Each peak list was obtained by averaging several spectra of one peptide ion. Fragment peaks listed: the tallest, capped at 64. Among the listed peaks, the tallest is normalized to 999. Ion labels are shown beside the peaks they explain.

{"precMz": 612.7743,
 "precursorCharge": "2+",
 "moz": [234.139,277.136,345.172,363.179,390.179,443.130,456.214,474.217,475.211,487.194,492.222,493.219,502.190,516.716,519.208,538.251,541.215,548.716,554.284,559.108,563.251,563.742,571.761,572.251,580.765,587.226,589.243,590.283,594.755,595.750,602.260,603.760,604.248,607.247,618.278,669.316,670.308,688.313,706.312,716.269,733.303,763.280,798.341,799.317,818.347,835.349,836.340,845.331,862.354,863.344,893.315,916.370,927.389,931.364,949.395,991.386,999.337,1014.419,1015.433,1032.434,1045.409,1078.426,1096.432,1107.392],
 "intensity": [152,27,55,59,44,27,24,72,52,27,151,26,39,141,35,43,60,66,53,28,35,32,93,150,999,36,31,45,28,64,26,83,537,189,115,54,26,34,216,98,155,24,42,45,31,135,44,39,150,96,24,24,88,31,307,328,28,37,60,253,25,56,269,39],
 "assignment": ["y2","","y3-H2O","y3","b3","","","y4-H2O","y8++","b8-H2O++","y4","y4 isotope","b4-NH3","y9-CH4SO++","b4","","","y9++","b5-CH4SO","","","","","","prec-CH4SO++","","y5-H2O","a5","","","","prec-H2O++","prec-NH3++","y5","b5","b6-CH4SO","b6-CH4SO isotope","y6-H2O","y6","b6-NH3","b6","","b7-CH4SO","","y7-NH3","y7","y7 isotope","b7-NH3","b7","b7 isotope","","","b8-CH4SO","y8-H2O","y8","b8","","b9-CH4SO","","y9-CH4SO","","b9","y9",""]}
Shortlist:
1. KM(+15.99)NEVDEESK, secure, 99%
Chemical formula: C48H81N13O22S; Monoisotopic mass: 1223.5340 Da; Explained intensity: 85%; Backbone bonds with an ion: 9 of 9

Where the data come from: Organism(s): Zea mays. Fragmentation: CID.